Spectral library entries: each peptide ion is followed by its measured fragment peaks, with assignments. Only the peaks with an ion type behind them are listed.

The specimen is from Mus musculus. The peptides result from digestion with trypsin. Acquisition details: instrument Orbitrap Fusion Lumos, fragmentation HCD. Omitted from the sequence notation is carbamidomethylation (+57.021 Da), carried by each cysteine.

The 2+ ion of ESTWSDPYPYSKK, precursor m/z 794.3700
129.1020 104 <y1-H2O>, 147.1116 60 <y1>, 159.0909 297 <imm. W>, 199.0708 82 <b2-H2O>, 216.1335 86 <internal-SK>
288.1339 85 <internal-TW>, 300.1176 189 <b3-H2O>, 318.1344 96 <b3>, 362.2402 135 <y3>, 389.1455 72 <internal-WSD>
476.2483 133 <internal-PYSK>, 486.1990 145 <b4-H2O>, 573.2313 74 <b5-H2O>, 622.3531 527 <y5>, 677.3231 93 <y11-H2O 2+>
785.3771 174 <prec-H2O 2+>, 785.8541 89 <prec-NH3 2+>, 864.4600 71 <y7-H2O>, 882.4701 999 <y7>, 997.5026 188 <y8>
1084.5341 484 <y9>, 1270.6104 107 <y10>
Probability correct: 0.99

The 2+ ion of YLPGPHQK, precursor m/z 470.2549
129.1022 81 <y1-H2O>, 136.0757 519 <imm. Y>, 147.1127 75 <y1>, 155.0811 53 <internal-PG>, 249.1595 709 <a2>
257.1625 30 <y2-H2O>, 275.1704 42 <y2>, 277.1539 116 <b2>, 323.6723 49 <y6-NH3 2+>, 332.1818 999 <y6 2+>
388.7253 45 <y7 2+>, 389.1922 95 <internal-PGPH>, 412.2325 44 <y3>, 413.2173 50 <b4-H2O>, 509.2829 112 <y4>
517.2494 106 <internal-PGPHQ>, 566.3077 138 <y5>, 646.3352 48 <y6-NH3>, 663.3563 965 <y6>
Probability correct: 0.99

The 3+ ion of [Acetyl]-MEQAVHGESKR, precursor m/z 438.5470
146.0633 564 <a1>, 174.0583 295 <b1>, 175.1189 999 <y1>, 311.1343 242 <internal-EQA-H2O>, 329.1454 180 <internal-EQA>
357.1881 684 <y6 2+>, 406.7227 144 <y7 2+>, 442.2405 324 <y8 2+>, 497.2609 229 <y9-H2O 2+>, 497.7580 502 <y9-NH3 2+>
506.2677 144 <y9 2+>, 519.2852 164 <y4>, 561.7856 591 <y10-H2O 2+>, 570.7916 524 <y10 2+>, 576.3126 930 <y5>
713.3698 716 <y6>, 812.4416 182 <y7>, 883.4763 262 <y8>
Probability correct: 0.99